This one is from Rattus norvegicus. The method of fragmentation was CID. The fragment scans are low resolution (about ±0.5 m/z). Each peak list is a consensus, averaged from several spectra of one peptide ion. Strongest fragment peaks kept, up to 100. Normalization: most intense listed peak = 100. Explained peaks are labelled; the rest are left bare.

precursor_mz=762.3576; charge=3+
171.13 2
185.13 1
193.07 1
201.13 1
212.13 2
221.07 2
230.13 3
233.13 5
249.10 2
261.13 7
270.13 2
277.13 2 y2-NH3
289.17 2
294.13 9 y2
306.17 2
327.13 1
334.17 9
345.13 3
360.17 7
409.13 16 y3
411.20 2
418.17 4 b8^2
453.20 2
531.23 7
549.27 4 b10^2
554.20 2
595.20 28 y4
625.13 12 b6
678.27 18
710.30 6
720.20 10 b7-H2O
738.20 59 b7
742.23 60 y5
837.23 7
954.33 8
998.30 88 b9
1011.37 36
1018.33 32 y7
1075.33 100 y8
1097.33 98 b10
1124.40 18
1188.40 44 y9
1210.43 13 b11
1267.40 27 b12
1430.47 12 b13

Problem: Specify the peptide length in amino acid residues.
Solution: 19 residues in total.

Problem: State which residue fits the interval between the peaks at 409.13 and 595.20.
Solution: That is a gap of 186.07, so it matches tryptophan (W) (residue mass 186.08).

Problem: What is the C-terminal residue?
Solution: It is lysine (K).

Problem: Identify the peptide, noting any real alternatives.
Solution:
* ADHGDELPYVIGYLFWDM(+15.99)K, very high

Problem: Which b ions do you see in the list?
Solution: b6, b7, b8, b9, b10, b11, b12 and b13.